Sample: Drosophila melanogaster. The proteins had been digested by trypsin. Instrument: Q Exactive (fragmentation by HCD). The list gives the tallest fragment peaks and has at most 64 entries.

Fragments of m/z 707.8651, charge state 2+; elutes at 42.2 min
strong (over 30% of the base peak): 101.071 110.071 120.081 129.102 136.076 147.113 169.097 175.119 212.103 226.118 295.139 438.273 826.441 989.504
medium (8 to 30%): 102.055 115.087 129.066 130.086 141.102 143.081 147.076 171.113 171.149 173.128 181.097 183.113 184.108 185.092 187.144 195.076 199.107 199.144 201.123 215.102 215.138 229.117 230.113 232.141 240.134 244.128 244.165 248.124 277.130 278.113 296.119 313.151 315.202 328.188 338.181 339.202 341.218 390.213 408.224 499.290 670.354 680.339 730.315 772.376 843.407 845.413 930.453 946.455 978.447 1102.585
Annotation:
- y1 +K, 147.113
- y6, 670.354
- y8 +GV, 826.441
- y9 +Y, 989.504
- y10 +L, 1102.585
- b2 +NP, 212.103
- b3 +T, 313.151
- y1-H2O, 129.102
- y1-NH3, 130.086
- b2-NH3, 195.076
- b3-H2O, 295.139
- b4-H2O, 408.224
- a2, 184.108
- int GVS-H2O, 226.118
- int GVS, 244.128
- imm H, 110.071
- imm Y, 136.076
Candidate sequences: {"NPTLYGVSHDAIK": 0.90}
Formula: C63H99N17O20
Bond coverage: 6 of 12
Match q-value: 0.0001
Protein match: U5 small nuclear ribonucleoprotein 200 kDa helicase (Brr2, Q9VUV9)
Location: 932-944
Observed mass: 1413.716 Da